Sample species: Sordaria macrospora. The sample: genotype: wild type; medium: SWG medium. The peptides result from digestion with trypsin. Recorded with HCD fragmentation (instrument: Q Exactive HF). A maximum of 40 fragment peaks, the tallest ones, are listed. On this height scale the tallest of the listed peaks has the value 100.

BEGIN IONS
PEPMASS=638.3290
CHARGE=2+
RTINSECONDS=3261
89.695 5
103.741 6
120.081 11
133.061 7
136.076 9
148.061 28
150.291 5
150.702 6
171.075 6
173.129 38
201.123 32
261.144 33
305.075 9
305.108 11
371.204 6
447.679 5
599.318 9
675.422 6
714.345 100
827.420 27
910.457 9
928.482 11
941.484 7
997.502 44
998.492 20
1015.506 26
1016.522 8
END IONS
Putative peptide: RVDLDDLTSLE (prob. 99%)
Formula: C53H90N14O22
Matched intensity: 79%
Backbone bonds with an ion: 7 of 10
Order taken from the database: R1-D3, L4-D5
Assigned peaks:
148.061,y1+
173.129,internal-SL-CO
201.123,internal-SL
261.144,y2+
371.204,b3+
599.318,b5+
714.345,b6+
827.420,b7+
910.457,b8-H2O+
928.482,b8+
997.502,b9-H2O+
998.492,b9-NH3+
1015.506,b9+